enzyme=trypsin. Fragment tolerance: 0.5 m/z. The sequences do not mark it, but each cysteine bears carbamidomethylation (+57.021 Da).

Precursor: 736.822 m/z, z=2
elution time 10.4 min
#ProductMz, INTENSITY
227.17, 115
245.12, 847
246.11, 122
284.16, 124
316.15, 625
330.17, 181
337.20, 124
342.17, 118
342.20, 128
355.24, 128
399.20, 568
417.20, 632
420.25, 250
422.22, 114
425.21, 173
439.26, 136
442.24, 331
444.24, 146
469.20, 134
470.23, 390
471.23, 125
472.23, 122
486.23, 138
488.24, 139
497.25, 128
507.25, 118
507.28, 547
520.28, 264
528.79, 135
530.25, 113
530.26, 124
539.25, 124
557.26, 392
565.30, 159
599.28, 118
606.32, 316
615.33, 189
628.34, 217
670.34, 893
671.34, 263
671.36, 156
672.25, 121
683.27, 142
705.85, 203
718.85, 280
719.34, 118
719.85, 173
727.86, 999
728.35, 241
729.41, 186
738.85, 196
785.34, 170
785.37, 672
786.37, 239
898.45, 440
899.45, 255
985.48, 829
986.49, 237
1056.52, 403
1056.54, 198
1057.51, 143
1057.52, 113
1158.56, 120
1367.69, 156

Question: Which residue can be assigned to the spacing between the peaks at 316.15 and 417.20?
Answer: They sit 101.05 apart, and that matches threonine (T) (residue mass 101.05).

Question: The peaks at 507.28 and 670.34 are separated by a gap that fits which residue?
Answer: Gap of 163.06 observed, consistent with residue mass 163.06 for tyrosine (Y).

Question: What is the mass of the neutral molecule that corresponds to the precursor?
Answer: The expression (m/z − 1.00728) × 2 evaluates to 1471.629 Da.

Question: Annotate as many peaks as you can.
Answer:
420.25	y4
507.28	y5 +S
670.34	y6 +Y
785.37	y7 +D
898.45	y8 +I
985.48	y9 +S
1056.52	y10 +A
528.79	y10^2
245.12	b2 +DE
316.15	b3 +A
417.20	b4 +T
488.24	b5 +A
227.17	b2-H2O
399.20	b4-H2O
470.23	b5-H2O
557.26	b6-H2O
727.86	p-H2O^2
471.23	b5-H2O isotope
671.34	y6 isotope
786.37	y7 isotope
899.45	y8 isotope
986.49	y9 isotope

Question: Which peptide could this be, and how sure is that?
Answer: DEATASIDYSSDAK 99%